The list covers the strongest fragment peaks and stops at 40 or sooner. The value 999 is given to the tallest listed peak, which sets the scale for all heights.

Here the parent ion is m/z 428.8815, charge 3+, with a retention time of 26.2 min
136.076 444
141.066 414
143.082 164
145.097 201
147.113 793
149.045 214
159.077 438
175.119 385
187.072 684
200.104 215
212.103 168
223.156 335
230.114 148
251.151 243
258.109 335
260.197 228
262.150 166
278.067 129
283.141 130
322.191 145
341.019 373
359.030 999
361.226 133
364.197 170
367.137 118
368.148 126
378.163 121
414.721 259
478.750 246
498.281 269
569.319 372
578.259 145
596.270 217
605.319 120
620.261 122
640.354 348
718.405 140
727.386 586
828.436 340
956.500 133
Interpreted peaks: 175.119 y1, 262.150 y2, 498.281 y4, 569.319 y5, 640.354 y6, 727.386 y7, 364.197 y7(2+), 828.436 y8, 414.721 y8(2+), 956.500 y10, 478.750 y10(2+), 187.072 b2, 258.109 b3, 159.077 a2, 230.114 a3, 143.082 int AA, 200.104 int AAG
Candidates: {"ADAAGATSAAHVSR": "confident"}
PTMs: none
Chemical formula: C51H85N19O20
Matched intensity: 46%
Bond coverage: 10 of 13
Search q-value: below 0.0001
Observed mass: 1283.623 Da
Order not fixed by the main ion series: A1-D2, G5-A6, H11-V12

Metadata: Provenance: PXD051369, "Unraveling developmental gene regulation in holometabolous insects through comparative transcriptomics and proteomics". Derived from Bombyx mori. Sample conditions: material: whole animal; time: pupa, day 3 post-pupation; stage: pupa. Proteolytic enzyme: trypsin. Mass spectrometer Orbitrap Exploris 480, fragmentation HCD.